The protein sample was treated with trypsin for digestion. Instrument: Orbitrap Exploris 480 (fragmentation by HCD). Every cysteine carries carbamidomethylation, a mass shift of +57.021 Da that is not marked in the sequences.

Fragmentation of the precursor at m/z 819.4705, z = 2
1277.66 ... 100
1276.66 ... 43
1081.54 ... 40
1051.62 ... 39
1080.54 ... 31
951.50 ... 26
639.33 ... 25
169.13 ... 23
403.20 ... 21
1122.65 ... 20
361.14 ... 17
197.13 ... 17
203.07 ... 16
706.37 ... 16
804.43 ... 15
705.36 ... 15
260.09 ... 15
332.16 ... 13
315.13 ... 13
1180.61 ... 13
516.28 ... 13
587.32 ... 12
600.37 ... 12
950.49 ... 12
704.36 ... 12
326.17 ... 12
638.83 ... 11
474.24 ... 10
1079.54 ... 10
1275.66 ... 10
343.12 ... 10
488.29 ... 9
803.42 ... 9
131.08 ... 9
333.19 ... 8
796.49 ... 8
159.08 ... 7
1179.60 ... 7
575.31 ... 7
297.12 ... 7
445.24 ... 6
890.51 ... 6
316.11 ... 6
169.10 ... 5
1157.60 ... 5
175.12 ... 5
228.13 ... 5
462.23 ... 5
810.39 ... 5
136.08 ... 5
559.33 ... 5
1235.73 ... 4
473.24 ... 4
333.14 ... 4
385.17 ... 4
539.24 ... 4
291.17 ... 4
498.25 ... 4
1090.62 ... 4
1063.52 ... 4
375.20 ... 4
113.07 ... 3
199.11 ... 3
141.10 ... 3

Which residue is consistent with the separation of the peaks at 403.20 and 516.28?
For a gap of 113.08, the match is leucine or isoleucine (L/I), with residue mass 113.08.

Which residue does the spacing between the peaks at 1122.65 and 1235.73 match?
Gap 113.08: leucine or isoleucine (L/I), residue mass 113.08.

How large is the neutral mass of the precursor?
With 1.00728 as the proton mass, (m/z − 1.00728) × 2 = 1636.926 Da.

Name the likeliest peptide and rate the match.
APYAIAPSAPVPIVSGK (confidence 99%)

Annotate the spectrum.
imm Y at 136.08; a2 at 141.10; b2 at 169.10; y3 at 291.17; b3 at 332.16; a4 at 375.20; b4 at 403.20; a5 at 488.29; b5 at 516.28; a6 at 559.33; b6 at 587.32; y6 at 600.37; y8 at 796.49; y11 at 1051.62; y12 at 1122.65; y13 at 1235.73
Likely interfering peptide: SDGTPVEFVELEGTR, 2+, precursor 818.39. Ions: y1 at 175.12; b2 at 203.07; b3 at 260.09; y3 at 333.19; b4 at 361.14; y4 at 462.23; y5 at 575.31; y6 at 704.36; y7 at 803.42; y8 at 950.49; y9 at 1079.54; y11 at 1275.66